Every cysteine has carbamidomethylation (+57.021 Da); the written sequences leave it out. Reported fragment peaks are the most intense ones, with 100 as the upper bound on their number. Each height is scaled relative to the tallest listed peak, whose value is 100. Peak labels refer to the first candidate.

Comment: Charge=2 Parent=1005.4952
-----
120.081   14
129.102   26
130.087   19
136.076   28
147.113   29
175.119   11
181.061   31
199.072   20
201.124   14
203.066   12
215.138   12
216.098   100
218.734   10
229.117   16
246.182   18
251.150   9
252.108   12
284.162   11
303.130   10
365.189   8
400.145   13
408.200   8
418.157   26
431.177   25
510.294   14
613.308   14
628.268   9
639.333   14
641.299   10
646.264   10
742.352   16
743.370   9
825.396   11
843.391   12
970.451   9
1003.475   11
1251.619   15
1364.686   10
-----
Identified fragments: y(1) +K = 147.113, y(2) +V = 246.182, y(4) +TY = 510.294, y(5) +E = 639.333, b(2) +SQ = 216.098, b(3) +S = 303.130, b(4) +D = 418.157, b(6) +LD = 646.264, y(1)-H2O = 129.102, y(1)-NH3 = 130.087, b(2)-NH3 = 199.072, b(4)-H2O = 400.145, int(DL-CO) = 201.124, int(SD) = 203.066, int(IT) = 215.138, int(DL) = 229.117, int(HL) = 251.150, int(NH) = 252.108, int(SDLD) = 431.177, immonium F = 120.081, immonium Y = 136.076
Best candidate: SQSDLDITFNHLETYVK
Conf.: near certain, 99%
Not ruled out: n/a
PTMs: none; Elemental formula: C89H136N22O31; Mass error: +0.8 ppm; Cleavages seen: 8 of 16; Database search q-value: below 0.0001; Residues whose order the peaks leave open: S1-Q2, L5-D6, I7-L12, T14-Y15

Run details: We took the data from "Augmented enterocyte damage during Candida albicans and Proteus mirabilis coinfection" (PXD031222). The study's record names Candida albicans and Proteus mirabilis HI4320. Enzyme used for proteolysis: trypsin. Spectra were acquired on Q Exactive HF.